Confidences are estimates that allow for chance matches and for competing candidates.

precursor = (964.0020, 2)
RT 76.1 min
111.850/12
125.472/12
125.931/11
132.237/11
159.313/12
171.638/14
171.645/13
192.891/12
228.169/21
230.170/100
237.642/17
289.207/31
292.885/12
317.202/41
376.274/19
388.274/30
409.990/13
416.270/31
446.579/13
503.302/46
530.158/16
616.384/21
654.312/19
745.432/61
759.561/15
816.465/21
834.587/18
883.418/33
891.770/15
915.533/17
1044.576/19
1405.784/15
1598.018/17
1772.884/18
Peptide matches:
1) [+229.1629]-SVSLEAVESAAC[+45.9877]EK[+229.1629]: secure, 99%
Elemental formula: C75[13C]8H141N17[15N]2O28S2 | Precursor mass error: +2.6 ppm | Share of listed intensity explained: 63% | Bond coverage: 10 of 13 | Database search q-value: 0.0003 | Source protein: Microtubule-associated protein (MAP4, A0A5F9CXY5) | Taxon: Oryctolagus cuniculus | Observed mass: 1925.989 Da | Order not fixed by the main ion series: S9-A11, C12-E13
Peak annotations: 376.274 (y1) | 654.312 (y3) | 883.418 (y6) | 317.202 (b1) | 416.270 (b2) | 503.302 (b3) | 616.384 (b4) | 745.432 (b5) | 816.465 (b6) | 915.533 (b7) | 1044.576 (b8) | 289.207 (a1) | 388.274 (a2) | 230.170 (cleaved tag)

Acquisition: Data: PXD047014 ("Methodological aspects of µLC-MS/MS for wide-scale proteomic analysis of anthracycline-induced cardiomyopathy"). Species sampled: Oryctolagus cuniculus. Recorded for this sample: strain: New Zealand White; material: left ventricular myocardium; tmt channels: daunorubicin-treated and saline control, 3 animals each. The enzyme used for digestion was trypsin. Spectra from Q Exactive, fragmentation method HCD.